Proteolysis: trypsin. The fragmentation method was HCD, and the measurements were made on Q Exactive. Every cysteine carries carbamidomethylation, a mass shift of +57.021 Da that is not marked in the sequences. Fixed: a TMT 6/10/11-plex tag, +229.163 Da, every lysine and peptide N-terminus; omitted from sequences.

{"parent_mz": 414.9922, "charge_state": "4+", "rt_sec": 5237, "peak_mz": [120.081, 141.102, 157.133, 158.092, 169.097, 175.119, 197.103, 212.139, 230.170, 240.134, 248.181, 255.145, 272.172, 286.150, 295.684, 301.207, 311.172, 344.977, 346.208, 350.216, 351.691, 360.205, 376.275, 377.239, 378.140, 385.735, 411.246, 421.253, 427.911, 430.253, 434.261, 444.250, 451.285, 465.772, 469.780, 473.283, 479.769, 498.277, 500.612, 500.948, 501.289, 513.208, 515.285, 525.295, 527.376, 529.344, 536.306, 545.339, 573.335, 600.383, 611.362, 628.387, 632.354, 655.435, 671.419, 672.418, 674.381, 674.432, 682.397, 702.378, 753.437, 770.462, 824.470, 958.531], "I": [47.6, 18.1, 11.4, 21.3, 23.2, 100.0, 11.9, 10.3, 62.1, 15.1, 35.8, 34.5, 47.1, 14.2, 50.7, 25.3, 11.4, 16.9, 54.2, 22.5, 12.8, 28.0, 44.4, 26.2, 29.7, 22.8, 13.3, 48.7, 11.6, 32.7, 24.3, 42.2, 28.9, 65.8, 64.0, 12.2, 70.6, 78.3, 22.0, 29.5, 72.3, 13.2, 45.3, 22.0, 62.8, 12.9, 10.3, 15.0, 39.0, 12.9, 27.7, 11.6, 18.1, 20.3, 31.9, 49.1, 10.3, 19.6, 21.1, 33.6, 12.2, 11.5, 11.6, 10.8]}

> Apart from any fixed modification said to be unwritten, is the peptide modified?
Modifications to report: none.

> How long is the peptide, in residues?
Residues: 13.

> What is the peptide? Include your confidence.
1. FGREPAAAISRPR 0.99

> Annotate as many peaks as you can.
Imm-F = 120.081; internal PA-CO = 141.102; y_1-NH3 = 158.092; internal PA = 169.097; y_1 = 175.119; cleaved tag = 230.170; internal PAA = 240.134; y_2-NH3 = 255.145; y_2 = 272.172; internal RE = 286.150; b_3^2 = 295.684; internal PAAA = 311.172; y_6^2 = 350.216; b_4-NH3^2 = 351.691; b_4^2 = 360.205; b_1 = 377.239; y_7^2 = 385.735; y_3-NH3 = 411.246; y_8^2 = 421.253; b_2 = 434.261; b_6^2 = 444.250; y_9^2 = 469.780; b_7^2 = 479.769; y_4-NH3 = 498.277; b_8^2 = 515.285; y_10-H2O^2 = 525.295; b_3-NH3 = 573.335; y_5-NH3 = 611.362; y_5 = 628.387; y_12-NH3^2 = 632.354; y_6-NH3 = 682.397; b_4-NH3 = 702.378; y_7-NH3 = 753.437; y_7 = 770.462; y_8-NH3 = 824.470; b_7 = 958.531

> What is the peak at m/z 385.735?
The signal at m/z 385.735 corresponds to y_7^2, namely the last 7 residues (AAISRPR), charge 2+.